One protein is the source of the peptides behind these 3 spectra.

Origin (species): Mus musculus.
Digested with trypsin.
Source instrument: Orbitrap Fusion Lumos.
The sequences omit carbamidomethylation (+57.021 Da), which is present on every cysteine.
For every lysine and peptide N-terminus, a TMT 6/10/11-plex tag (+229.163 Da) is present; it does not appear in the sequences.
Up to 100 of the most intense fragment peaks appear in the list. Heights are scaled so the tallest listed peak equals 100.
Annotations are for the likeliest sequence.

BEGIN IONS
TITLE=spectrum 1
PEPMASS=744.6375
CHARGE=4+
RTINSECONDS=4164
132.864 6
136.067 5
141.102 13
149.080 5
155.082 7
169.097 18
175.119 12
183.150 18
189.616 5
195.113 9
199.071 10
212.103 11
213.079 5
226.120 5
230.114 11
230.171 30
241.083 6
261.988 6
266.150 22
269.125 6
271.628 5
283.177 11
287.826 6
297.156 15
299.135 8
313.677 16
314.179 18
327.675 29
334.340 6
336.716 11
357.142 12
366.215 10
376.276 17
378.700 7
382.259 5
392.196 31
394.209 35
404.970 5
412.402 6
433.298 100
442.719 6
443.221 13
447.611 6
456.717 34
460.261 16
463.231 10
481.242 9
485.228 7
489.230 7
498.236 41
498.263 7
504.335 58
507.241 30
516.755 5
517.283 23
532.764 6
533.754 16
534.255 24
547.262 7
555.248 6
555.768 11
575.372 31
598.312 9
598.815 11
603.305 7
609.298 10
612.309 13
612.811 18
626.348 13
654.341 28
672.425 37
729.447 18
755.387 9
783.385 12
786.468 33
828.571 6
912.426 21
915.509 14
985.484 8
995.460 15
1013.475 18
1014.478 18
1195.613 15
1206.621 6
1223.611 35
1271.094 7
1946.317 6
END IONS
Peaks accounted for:
- 376.276: y1 +K
- 433.298: y2 +G
- 504.335: y3 +A
- 575.372: y4 +A
- 672.425: y5 +P
- 336.716: y5^2
- 729.447: y6 +G
- 786.468: y7 +G
- 915.509: y8 +E
- 460.261: b2 +TE
- 517.283: b3 +G
- 654.341: b4 +H
- 327.675: b4^2
- 783.385: b5 +E
- 392.196: b5^2
- 912.426: b6 +E
- 456.717: b6^2
- 1013.475: b7 +T
- 507.241: b7^2
- 555.768: b8^2 +P
- 1223.611: b9 +L
- 612.309: b9^2
- 995.460: b7-18
- 498.236: b7-18^2
- 603.305: b9-18^2
- 626.348: a4
- 755.387: a5
- 985.484: a7
- 1195.613: a9
- 141.102: int PA-28
- 155.082: int GP
- 169.097: int PA
- 195.113: int PP
- 212.103: int GGP
- 226.120: int GPA
- 230.114: int QT
- 266.150: int PPA
- 297.156: int PAQ
- 394.209: int PPAQ
- 481.242: int PPAQS
- 609.298: int PPAQSQ
- 230.171: whole tag
- 612.811: b9^2+i
- 1014.478: b7+i
Candidates:
  TEGHEETPLPPAQSQTQEGGPAAGK, probability 0.99

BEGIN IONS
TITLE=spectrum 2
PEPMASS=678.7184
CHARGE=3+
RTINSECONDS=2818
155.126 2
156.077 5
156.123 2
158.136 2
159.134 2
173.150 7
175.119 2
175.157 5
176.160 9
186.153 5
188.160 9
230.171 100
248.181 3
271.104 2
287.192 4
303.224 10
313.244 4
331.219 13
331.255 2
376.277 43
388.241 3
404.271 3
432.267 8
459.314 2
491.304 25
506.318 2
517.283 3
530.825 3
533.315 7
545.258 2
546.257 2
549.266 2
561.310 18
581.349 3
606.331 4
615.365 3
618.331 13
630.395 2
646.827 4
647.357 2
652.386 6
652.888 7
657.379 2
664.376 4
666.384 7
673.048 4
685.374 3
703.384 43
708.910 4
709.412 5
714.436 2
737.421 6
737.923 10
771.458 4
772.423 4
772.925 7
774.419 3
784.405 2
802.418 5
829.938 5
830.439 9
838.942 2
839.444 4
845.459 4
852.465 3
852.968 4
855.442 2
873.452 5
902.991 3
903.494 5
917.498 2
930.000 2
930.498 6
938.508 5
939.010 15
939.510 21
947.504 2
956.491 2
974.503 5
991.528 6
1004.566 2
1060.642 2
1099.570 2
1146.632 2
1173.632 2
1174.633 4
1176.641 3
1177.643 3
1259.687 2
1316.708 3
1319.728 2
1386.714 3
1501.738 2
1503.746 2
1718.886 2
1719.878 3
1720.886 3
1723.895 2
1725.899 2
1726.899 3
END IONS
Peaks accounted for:
- 376.277: y1 +K
- 491.304: y2 +D
- 606.331: y3 +D
- 703.384: y4 +P
- 1060.642: y5 +K
- 530.825: y5^2
- 581.349: y6^2 +T
- 708.910: y9^2 +PSA
- 737.421: y10^2 +G
- 852.465: y12^2 +TE
- 331.219: b1 +T
- 432.267: b2 +T
- 561.310: b3 +E
- 618.331: b4 +G
- 802.418: b6 +PS
- 873.452: b7 +A
- 974.503: b8 +T
- 666.384: b9^2 +K
- 772.423: b11^2 +PD
- 829.938: b12^2 +D
- 685.374: y4-18
- 784.405: b6-18
- 855.442: b7-18
- 956.491: b8-18
- 657.379: b9-18^2
- 303.224: a1
- 404.271: a2
- 533.315: a3
- 774.419: a6
- 845.459: a7
- 673.048: precursor-17^3
- 459.314: int TK
- 714.436: int PSATK
- 230.171: whole tag
- 709.412: y9^2+i
- 737.923: y10^2+i
- 772.925: b11^2+i
- 830.439: b12^2+i
- 852.968: y12^2+i
Candidates:
  TTEGPSATKPDDK, probability 0.99

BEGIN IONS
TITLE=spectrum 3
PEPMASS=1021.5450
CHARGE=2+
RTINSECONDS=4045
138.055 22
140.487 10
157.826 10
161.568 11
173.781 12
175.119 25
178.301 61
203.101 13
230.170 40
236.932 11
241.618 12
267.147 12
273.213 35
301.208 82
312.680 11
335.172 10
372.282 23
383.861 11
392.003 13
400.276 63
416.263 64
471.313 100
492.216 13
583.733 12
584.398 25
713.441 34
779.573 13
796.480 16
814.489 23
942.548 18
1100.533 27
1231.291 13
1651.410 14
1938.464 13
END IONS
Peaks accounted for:
- 175.119: y1 +R
- 416.263: y4 +AVA
- 1100.533: y11
- 301.208: b1 +A
- 400.276: b2 +V
- 471.313: b3 +A
- 584.398: b4 +I
- 713.441: b5 +E
- 814.489: b6 +T
- 942.548: b7 +Q
- 796.480: b6-18
- 273.213: a1
- 372.282: a2
- 230.170: whole tag
Candidates:
  AVAIETQPAQGESDAVAR, probability 0.99

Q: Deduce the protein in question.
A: Microtubule-associated protein 6 (Map6, Q7TSJ2).

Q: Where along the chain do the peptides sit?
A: AVAIETQPAQGESDAVAR (60-77), TEGHEETPLPPAQSQTQEGGPAAGK (340-364), TTEGPSATKPDDK (541-553).

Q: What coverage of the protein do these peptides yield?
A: Sequence coverage: 56/906 residues, 6%.